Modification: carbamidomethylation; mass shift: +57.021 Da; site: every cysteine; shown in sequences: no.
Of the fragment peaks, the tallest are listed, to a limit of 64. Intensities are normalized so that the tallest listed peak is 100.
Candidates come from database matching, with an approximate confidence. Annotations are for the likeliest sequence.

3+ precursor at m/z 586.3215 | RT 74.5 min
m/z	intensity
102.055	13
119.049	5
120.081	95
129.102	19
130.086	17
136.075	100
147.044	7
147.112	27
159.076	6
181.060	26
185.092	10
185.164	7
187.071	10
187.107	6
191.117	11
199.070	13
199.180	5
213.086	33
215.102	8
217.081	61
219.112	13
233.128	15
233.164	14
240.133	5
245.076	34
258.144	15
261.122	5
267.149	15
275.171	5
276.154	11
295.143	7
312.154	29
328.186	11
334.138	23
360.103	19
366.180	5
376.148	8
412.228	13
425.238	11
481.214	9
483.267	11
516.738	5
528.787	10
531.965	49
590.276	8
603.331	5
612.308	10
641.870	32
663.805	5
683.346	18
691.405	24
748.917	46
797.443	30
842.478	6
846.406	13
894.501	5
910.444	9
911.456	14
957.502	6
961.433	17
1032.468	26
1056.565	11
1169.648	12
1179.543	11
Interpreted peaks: 147.112 (y1 +K) | 276.154 (y2 +E) | 842.478 (y7) | 957.502 (y8 +D) | 1056.565 (y9 +V) | 528.787 (y9^2) | 1169.648 (y10 +I) | 641.870 (y11^2 +I) | 691.405 (y12^2 +V) | 748.917 (y13^2 +D) | 797.443 (y14^2 +P) | 531.965 (y14^3) | 261.122 (b2 +YP) | 376.148 (b3 +D) | 129.102 (y1-18) | 130.086 (y1-17) | 258.144 (y2-18) | 233.128 (a2) | 312.154 (internal PDV) | 328.186 (internal DVI) | 425.238 (internal PDVI) | 102.055 (Imm-E) | 136.075 (Imm-Y)
Best match: YPDVIIVDRPEAIEK (0.99)
Calculated mass: 1755.9407 Da | Precursor error: +1.1 ppm | Intensity explained: 45% | Backbone bonds with an ion: 10 of 14 | Taxon: Marchantia polymorpha | Residues the ladder does not order: R9-I13
Likely interfering peptide: DEDAFFADYAEAHQK/3 at m/z 586.25, with 245.076 (b2) | 275.171 (y2) | 360.103 (b3) | 412.228 (y3) | 483.267 (y4) | 612.308 (y5) | 683.346 (y6) | 846.406 (y7) | 961.433 (y8) | 1032.468 (y9) | 1179.543 (y10)

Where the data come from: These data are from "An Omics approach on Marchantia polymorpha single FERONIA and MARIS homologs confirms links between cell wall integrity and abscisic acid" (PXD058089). Taxon: Marchantia polymorpha. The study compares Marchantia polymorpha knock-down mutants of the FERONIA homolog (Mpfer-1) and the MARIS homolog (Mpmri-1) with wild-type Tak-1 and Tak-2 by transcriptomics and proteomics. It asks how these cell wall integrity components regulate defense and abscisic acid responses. Sample conditions: run type: fraction series; material: thallus with rhizoids; pooled conditions: Tak-1, Tak-2, Mpfer-1, Mpmri-1; extract: strong cation exchange fractionation; fraction: SCX fraction 7. Proteolytic enzyme: trypsin. Run on Q Exactive Plus, fragmented with HCD.